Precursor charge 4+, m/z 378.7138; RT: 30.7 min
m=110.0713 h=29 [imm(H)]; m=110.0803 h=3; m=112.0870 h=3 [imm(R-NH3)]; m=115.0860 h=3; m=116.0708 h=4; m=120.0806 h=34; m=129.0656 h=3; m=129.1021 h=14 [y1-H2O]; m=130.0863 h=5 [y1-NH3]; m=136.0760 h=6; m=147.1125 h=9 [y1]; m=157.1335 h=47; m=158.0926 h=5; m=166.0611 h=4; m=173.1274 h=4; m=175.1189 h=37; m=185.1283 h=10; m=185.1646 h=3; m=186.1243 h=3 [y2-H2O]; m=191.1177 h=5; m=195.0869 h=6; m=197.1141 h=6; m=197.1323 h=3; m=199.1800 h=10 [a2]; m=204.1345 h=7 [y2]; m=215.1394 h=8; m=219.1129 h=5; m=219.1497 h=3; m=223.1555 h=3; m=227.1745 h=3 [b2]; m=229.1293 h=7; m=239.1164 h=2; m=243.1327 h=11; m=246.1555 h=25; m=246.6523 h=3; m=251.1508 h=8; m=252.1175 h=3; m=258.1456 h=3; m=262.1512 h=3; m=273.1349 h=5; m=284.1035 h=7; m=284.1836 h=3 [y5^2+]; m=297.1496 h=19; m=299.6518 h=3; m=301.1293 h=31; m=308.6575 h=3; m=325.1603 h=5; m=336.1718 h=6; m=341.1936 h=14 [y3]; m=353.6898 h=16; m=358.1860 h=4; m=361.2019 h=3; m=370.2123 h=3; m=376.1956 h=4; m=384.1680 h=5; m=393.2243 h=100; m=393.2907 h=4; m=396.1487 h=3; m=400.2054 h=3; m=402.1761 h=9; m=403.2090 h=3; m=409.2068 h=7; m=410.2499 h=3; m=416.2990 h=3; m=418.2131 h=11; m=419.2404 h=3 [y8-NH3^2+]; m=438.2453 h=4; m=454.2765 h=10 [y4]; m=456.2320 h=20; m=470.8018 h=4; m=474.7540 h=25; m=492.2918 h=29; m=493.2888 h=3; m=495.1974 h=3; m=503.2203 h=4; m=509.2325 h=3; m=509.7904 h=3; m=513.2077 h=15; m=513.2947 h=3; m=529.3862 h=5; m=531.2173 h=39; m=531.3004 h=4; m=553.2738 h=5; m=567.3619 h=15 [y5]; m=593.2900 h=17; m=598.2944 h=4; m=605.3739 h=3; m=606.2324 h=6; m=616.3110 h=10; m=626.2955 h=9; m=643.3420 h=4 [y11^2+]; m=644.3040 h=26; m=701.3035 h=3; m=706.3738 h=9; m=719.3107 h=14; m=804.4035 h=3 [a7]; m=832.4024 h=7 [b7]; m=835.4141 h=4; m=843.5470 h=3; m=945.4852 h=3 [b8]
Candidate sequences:
#1 ILDRC(+57.02)SSILLHGK | strong
Modified residues: carbamidomethylation on C5
Precursor mass error: -1.9 ppm
Share of listed intensity explained: 15%
Cleavages seen: 7 of 12
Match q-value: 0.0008
Order taken from the database: D3-S7
Likely interfering peptide: YHTEIVFAR/3 at m/z 379.20, with y1 175.1189, y2 246.1555, b2 301.1293, y3 393.2243, b3 402.1761, y4 492.2918, b4 531.2173, y5 605.3739, b5 644.3040

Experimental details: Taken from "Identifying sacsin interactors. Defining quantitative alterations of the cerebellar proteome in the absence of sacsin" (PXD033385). Organisms in this study: Homo sapiens and Mus musculus. Conditions of this sample: strain: C57BL/6; material: cerebellum; genotype: wild type; extract: whole tissue lysate (8 M urea); method: Orbitrap Exploris 480. Digestion was done with trypsin. Fragmentation used: HCD.